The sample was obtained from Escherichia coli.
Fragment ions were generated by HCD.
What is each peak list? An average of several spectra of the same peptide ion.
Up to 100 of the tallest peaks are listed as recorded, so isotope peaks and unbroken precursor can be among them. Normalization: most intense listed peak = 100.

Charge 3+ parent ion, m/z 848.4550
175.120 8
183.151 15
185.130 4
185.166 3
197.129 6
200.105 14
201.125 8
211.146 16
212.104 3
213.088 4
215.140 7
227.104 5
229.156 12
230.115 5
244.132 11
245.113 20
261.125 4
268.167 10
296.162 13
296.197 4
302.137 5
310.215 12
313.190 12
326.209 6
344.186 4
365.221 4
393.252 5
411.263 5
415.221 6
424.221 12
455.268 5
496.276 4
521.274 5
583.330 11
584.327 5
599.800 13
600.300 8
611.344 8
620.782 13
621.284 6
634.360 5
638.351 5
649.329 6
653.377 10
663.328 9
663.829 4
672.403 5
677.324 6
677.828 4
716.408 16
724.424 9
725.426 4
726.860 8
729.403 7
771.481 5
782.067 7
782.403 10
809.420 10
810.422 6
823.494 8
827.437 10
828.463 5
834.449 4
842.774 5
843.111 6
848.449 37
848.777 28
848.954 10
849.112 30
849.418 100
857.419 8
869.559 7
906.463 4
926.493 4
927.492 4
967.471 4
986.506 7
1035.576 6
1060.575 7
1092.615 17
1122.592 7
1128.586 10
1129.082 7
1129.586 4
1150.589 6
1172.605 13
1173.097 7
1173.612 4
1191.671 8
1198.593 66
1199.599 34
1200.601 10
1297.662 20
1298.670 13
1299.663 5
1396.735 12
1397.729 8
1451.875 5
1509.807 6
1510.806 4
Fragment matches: 1198.593 y10, 848.449 parent^3, 1199.599 y10 13C, 849.112 parent^3 13C2, 848.777 parent^3 13C, 1297.662 y11, 716.408 b7-NH3, 599.800 y10^2, 296.162 b3, 1298.670 y11 13C, 1396.735 y12, 310.215 PLV internal, 313.190 LAQ internal, 424.221 b4, 653.377 y5, 268.167 a3, 1200.601 y10 13C2, 175.120 y1, 611.344 PLVTAE internal, 600.300 y10^2 13C, 1397.729 y12 13C, 986.506 y8, 1060.575 y19^2, 843.111 parent-NH3^3 13C, 415.221 TAEL internal, 649.329 y11^2, 197.129 a2, 1509.807 y13, 842.774 parent-NH3^3, 411.263 PLVT internal, 521.274 b5, 1299.663 y11 13C2, 302.137 TAE internal, 634.360 b6, 1510.806 y13 13C, 296.197 VVP internal
Match: Q(-17.03)LAQPLVTAELVVPDFADHVLER
Confidence: 99%
Modifications: cyclisation to pyroglutamate on Q1
Formula: C116H183N29O35
Theoretical neutral mass: 2542.3431 Da
Share of listed intensity explained: 45%
Cleavages seen: 11 of 22